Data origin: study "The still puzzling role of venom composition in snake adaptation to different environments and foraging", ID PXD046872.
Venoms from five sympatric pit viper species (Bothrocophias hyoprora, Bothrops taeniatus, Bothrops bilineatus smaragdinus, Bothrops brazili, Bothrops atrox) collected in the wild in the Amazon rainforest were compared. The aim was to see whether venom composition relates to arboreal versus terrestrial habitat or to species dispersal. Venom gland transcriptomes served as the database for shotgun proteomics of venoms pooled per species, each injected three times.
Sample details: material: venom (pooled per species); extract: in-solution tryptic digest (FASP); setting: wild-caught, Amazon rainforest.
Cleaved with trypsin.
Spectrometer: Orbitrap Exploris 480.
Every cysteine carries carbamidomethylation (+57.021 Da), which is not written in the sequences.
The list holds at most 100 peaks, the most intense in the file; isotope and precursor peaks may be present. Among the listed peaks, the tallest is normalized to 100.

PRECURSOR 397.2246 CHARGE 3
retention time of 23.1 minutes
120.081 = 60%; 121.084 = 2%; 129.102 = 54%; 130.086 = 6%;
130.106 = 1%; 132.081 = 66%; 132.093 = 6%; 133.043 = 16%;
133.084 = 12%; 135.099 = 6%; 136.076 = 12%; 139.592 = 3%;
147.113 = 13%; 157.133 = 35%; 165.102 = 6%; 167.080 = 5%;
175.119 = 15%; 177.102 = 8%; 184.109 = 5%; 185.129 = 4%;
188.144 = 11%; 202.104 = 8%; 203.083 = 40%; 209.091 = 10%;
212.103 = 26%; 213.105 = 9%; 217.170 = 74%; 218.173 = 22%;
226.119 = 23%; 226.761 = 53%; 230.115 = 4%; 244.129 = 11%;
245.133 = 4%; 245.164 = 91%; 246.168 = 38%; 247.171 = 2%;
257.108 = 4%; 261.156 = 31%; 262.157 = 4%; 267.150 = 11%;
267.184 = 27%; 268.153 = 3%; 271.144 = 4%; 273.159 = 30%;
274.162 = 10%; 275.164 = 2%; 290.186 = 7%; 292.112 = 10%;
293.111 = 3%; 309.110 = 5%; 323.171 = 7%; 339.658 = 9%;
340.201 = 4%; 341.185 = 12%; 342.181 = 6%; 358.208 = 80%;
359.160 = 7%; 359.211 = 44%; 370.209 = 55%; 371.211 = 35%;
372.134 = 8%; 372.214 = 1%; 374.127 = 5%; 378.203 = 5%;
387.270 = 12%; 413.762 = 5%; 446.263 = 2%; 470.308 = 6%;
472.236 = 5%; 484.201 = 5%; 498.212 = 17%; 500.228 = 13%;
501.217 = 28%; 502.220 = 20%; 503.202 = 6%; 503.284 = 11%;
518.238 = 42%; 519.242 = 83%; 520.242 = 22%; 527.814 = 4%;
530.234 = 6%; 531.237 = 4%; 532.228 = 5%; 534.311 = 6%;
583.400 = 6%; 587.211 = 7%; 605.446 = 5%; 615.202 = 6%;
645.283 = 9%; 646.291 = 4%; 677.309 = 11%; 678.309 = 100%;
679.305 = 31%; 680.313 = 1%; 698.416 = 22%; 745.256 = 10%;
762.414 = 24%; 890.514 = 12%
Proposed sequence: ALDKDLM[+15.9949]LVR
Conf.: favoured, 65%
Alternative assignments: other, outside chance, 35%
Peak assignments: 157.133 [a2], 762.414 [y6], 698.416 [y6-CH4SO], 175.119 [y1], 890.514 [y7], 387.270 [y3], 534.311 [y4], 470.308 [y4-CH4SO], 185.129 [b2]